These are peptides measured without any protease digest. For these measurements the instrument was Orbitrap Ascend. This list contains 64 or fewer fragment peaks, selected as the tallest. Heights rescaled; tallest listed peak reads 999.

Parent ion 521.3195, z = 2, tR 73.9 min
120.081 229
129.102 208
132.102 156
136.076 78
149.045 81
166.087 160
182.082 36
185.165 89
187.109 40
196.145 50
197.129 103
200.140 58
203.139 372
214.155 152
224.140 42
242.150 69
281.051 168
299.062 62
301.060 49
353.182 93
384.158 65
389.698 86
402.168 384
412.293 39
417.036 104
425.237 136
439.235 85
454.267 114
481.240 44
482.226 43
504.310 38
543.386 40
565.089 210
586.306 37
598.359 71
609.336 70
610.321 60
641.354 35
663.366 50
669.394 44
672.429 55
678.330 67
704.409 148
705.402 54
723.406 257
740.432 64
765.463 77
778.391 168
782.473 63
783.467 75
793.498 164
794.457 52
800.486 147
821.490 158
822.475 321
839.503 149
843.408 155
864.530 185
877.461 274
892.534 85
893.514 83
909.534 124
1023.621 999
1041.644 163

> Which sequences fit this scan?
QLQEKLVAL [99%]

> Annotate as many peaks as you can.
{"y1+": 132.102, "y2+": 203.139, "y5+": 543.386, "y6+": 672.429, "y7+": 800.486, "b2+": 242.150, "b6+": 740.432, "b7+": 839.503, "y7-H2O+": 782.473, "y7-NH3+": 783.467, "b2-H2O+": 224.140, "b3-NH3+": 353.182, "b4-H2O+": 481.240, "b4-NH3+": 482.226, "b5-H2O+": 609.336, "b5-NH3+": 610.321, "b6-NH3+": 723.406, "b7-H2O+": 821.490, "b7-NH3+": 822.475, "b8-H2O+": 892.534, "b8-NH3+": 893.514, "a2+": 214.155, "internal-KLVA": 412.293}